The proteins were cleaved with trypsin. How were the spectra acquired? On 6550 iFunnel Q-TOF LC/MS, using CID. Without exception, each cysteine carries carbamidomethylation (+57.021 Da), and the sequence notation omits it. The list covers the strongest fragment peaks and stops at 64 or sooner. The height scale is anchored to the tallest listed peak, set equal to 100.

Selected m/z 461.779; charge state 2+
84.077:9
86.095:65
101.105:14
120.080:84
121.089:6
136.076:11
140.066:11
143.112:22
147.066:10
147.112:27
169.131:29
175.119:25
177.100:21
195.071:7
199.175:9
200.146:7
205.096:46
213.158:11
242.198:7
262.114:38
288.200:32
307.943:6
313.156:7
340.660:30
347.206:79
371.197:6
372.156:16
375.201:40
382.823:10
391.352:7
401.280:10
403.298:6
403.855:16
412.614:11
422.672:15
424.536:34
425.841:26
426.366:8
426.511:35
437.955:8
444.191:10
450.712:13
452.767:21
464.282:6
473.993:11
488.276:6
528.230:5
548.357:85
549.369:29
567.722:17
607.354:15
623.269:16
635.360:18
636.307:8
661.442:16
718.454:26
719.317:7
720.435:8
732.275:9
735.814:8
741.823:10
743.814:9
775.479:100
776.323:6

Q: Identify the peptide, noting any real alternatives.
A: FGGIFLLR, probability 99%

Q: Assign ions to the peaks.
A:
775.48,y7+
548.36,y4+
120.08,immonium F
347.21,a4+
86.10,immonium L/I
205.10,b2+
375.20,b4+
262.11,b3+
288.20,y2+
718.45,y6+
175.12,y1+
177.10,a2+
452.77,precursor-H2O++
635.36,b6+
661.44,y5+
607.35,a6+
401.28,y3+